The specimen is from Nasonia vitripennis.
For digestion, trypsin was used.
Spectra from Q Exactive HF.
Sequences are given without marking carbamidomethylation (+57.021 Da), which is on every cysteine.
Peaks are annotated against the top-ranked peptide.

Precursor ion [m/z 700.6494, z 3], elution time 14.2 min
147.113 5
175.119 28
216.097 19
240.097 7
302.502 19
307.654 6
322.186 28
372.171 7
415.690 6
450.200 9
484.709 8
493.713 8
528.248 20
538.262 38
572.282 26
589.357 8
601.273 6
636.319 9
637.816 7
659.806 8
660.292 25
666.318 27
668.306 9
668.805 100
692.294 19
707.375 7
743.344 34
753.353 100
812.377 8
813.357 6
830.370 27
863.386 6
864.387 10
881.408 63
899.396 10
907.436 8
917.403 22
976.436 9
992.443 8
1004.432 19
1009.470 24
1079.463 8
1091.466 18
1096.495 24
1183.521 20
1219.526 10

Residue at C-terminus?
Arginine, R.

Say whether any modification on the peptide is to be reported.
No reportable modification.

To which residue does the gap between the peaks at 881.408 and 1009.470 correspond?
Here the gap is 128.062, a match for glutamine (Q) with its residue mass of 128.059.

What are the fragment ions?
{"175.119": "y1", "216.097": "internal-SQ", "322.186": "y2", "372.171": "b8^2", "415.690": "b9^2", "450.200": "b10-H2O^2", "493.713": "b11-H2O^2", "528.248": "b6", "538.262": "y4", "666.318": "y5", "743.344": "b8", "753.353": "y6", "812.377": "b9-H2O", "813.357": "b9-NH3", "830.370": "b9", "863.386": "y7-H2O", "864.387": "y7-NH3", "881.408": "y7", "899.396": "b10-H2O", "917.403": "b10", "976.436": "a11", "992.443": "y8-NH3", "1004.432": "b11", "1009.470": "y8", "1079.463": "y9-NH3", "1091.466": "b12", "1096.495": "y9", "1183.521": "y10", "1219.526": "b13"}

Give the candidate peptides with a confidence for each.
AAGRGDSQSSSSQQSQSEFR (0.99)